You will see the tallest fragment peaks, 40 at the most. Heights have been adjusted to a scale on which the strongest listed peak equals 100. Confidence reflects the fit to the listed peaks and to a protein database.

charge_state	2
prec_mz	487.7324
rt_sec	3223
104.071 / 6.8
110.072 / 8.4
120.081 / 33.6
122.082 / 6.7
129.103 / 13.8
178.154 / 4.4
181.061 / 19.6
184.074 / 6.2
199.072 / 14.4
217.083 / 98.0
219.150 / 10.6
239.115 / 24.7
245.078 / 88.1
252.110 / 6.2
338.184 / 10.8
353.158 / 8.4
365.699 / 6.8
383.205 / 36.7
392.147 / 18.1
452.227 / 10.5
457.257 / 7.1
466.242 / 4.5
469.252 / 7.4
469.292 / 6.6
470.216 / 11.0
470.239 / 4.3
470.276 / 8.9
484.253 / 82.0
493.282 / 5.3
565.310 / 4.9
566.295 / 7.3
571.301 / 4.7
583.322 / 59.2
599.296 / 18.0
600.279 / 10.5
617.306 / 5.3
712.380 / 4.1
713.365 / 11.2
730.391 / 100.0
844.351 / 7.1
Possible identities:
* DEFVTHNL: 99%
Modifications: none
Elemental formula: C43H63N11O15
Precursor mass error: -0.3 ppm
Bond coverage: 4 of 7
Residues the ladder does not order: D1-E2, H6-L8
Fragment ions: 110.07: imm(H), 120.08: imm(F), 217.08: a2, 239.12: int(TH), 245.08: b2, 252.11: int(HN), 338.18: int(VTH), 353.16: int(THN), 365.70: y6(2+), 383.21: y3, 392.15: b3, 452.23: int(VTHN), 466.24: y4-H2O, 484.25: y4, 565.31: y5-H2O, 566.30: y5-NH3, 583.32: y5, 712.38: y6-H2O, 713.37: y6-NH3, 730.39: y6

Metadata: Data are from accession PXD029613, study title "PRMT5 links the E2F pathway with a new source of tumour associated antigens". Sample source (organism): Homo sapiens. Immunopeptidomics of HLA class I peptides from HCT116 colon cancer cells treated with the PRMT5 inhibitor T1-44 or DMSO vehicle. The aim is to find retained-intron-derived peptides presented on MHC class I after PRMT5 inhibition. The spectra come from peptides that were not subjected to protease digestion. Measured on Orbitrap Fusion Lumos.